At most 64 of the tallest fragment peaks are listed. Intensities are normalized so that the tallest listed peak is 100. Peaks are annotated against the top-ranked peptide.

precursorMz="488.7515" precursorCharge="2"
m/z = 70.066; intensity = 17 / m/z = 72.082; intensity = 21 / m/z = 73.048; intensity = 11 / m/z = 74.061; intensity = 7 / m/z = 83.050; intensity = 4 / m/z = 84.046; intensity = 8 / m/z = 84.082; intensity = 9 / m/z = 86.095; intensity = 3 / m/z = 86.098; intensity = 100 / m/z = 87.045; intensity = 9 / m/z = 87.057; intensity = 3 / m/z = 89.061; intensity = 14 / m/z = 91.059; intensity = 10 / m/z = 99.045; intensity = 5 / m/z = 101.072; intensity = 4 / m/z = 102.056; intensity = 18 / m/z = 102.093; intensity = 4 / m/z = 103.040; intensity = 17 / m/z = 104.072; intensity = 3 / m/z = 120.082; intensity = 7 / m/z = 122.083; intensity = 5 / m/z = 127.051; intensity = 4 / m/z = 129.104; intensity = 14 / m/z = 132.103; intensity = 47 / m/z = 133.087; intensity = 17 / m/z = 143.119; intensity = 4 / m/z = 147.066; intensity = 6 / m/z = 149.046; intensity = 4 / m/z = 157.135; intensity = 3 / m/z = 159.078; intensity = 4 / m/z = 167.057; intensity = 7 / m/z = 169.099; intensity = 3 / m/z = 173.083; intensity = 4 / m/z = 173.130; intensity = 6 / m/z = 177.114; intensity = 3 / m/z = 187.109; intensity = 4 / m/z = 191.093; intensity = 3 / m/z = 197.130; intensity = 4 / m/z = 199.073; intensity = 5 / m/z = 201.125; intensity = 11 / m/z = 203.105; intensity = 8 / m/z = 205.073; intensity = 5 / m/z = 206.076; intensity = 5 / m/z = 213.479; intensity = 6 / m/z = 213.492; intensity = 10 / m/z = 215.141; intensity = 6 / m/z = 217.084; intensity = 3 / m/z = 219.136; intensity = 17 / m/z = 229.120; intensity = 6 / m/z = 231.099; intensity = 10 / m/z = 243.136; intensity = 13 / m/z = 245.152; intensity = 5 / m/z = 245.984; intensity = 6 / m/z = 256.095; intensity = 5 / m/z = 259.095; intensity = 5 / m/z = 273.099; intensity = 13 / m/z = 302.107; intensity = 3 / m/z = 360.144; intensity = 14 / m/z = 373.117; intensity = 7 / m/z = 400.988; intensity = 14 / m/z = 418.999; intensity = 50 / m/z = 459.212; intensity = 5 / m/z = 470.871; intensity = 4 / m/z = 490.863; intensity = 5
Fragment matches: y1 (132.103); b2 (231.099); b3 (360.144); b4 (459.212); y2-H2O (243.136); a1 (74.061); a2 (203.105); imm(V) (72.082); imm(E-H2O) (84.046); imm(L/I) (86.098); imm(E) (102.056)
Suggested sequence: TEEVIGSEL
Assignment confidence: very strong
Modified residues: none
Elemental formula: C41H69N9O18
Theoretical neutral mass: 975.4761 Da
Mass error: +12.7 ppm
Intensity explained: 38%
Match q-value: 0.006
From protein: Sialidase-3 (NEU3, Q9UQ49)
Taxon: Homo sapiens
Observed mass: 975.488 Da
Order not fixed by the main ion series: T1-E2, I5-E8

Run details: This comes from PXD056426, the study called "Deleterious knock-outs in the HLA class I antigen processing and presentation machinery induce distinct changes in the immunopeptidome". In terms of species, the sample is from Homo sapiens. The sample: strain: HAP1; material: cultured cells; extract: HLA class I immunopeptides (W6/32 immunoprecipitation). No protease was used to prepare these peptides. The peptide ions were fragmented by HCD; the mass spectrometer was Q Exactive HF.